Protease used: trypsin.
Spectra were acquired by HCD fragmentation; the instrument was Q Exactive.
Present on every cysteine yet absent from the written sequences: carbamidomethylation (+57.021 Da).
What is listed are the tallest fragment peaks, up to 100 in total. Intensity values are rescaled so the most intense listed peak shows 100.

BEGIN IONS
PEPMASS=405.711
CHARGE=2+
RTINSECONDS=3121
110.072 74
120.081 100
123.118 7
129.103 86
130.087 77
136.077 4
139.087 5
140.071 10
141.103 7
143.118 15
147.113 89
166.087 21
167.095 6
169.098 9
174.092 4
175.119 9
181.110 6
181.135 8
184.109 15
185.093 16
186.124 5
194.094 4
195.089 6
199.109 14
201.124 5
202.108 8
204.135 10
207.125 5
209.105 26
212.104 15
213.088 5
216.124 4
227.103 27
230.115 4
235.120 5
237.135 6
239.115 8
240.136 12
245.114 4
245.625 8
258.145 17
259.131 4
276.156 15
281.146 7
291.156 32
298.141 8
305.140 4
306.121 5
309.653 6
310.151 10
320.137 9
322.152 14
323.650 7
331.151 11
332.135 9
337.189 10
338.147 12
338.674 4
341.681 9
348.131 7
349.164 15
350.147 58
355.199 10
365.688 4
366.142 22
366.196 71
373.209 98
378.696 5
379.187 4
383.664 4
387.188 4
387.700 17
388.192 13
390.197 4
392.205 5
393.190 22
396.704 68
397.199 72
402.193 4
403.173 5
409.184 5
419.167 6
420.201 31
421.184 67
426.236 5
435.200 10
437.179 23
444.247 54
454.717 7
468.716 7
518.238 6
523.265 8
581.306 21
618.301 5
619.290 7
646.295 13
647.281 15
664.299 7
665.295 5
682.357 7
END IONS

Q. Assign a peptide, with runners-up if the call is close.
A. QTHAPEK
Confidence in the match: secure

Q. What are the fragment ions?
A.
110.072: immonium H
129.103: y1-H2O+
130.087: y1-NH3+
141.103: int. AP-CO
147.113: y1+
169.098: int. AP
181.110: int. HA-CO
199.109: int. PE-CO
209.105: int. HA
212.104: b2-H2O+
213.088: b2-NH3+
227.103: int. PE
230.115: b2+
239.115: int. TH
258.145: y2-H2O+
259.131: y2-NH3+
276.156: y2+
291.156: y5++
298.141: int. APE
310.151: int. THA
323.650: b6-H2O++
341.681: y6++
349.164: b3-H2O+
350.147: b3-NH3+
355.199: y3-H2O+
373.209: y3+
396.704: parent-H2O++
397.199: parent-NH3++
420.201: b4-H2O+
421.184: b4-NH3+
426.236: y4-H2O+
435.200: int. HAPE
444.247: y4+
518.238: b5-NH3+
581.306: y5+
646.295: b6-H2O+
647.281: b6-NH3+
682.357: y6+

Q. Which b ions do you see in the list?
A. b2.